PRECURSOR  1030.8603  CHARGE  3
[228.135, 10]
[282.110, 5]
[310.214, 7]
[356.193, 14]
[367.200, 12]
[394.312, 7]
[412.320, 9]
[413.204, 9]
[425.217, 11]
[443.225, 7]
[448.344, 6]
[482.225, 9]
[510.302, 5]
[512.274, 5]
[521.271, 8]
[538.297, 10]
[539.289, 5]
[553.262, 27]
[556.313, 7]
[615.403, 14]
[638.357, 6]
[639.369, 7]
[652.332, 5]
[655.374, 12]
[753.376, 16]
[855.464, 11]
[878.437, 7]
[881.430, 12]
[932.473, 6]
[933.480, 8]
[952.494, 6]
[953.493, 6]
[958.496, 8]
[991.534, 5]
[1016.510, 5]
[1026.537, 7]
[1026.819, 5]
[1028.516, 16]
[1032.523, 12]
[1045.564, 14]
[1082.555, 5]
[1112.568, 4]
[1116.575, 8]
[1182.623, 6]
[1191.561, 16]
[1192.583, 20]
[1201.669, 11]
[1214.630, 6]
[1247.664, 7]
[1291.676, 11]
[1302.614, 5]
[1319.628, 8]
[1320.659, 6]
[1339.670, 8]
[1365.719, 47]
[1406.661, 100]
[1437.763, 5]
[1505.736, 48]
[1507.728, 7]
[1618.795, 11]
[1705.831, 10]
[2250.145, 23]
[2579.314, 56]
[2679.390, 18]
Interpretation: N[Deamidated]SPLVSELSLFDIAHTPGVAADLSHIETR (probable, 85%)
Modifications: deamidation on N1; Error: -2.5 ppm; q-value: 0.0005; Protein's organism: Danio rerio; Stretches of unproven order: N1-L4, S6-L8, S9-T16, P17-V19, A21-D22, L23-R29
Peak assignments:
228.135: int GVA
282.110: b3-18
310.214: int PLV
413.204: b4
512.274: b5
521.271: y9^2
639.369: int PLVSEL
855.464: y7
952.494: y8-18
953.493: y8-18 M+1
1016.510: b20-18^2
1112.568: y10
1116.575: y21-18^2
1339.670: y25^2
1365.719: y13
2250.145: y21
2579.314: y24

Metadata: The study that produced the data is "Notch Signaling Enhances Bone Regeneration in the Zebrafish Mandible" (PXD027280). Species sampled: Danio rerio. Recorded for this sample: material: regenerating mandible tissue. Peptides were generated by digestion with trypsin. What were the spectra measured on? Q Exactive HF. The peak lists were processed by MaxQuant, which moves fragments of known charge to their 1+ m/z.